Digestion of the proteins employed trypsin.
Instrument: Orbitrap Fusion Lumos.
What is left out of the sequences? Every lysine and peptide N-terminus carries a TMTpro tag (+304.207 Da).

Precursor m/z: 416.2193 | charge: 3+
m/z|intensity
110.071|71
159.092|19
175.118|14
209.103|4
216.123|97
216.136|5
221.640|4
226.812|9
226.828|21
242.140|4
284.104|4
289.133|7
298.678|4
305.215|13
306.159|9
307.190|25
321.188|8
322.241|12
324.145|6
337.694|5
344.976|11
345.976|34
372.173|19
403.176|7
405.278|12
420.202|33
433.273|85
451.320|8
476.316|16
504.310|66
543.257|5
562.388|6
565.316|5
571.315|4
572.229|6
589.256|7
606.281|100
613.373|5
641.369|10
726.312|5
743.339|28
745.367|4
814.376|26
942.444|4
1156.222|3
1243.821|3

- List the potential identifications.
  QAHWNMR
Assignment confidence: confident

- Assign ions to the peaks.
  y4: 606.281
b1: 433.273
H immonium: 110.071
b2: 504.310
y3: 420.202
y5: 743.339
y6: 814.376
y5++: 372.173
W immonium: 159.092
a2: 476.316
y1: 175.118
cleaved tag: 305.215
a1: 405.278
b3: 641.369
y2: 306.159
b3++: 321.188
y4-NH3: 589.256
y3-NH3: 403.176
y2-NH3: 289.133
internal HW: 324.145
y5-NH3: 726.312
a3: 613.373
internal AH: 209.103

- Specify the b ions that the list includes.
  b1, b2 and b3.

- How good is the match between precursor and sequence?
  theoretical_mz=416.2193; error=-0.1 ppm.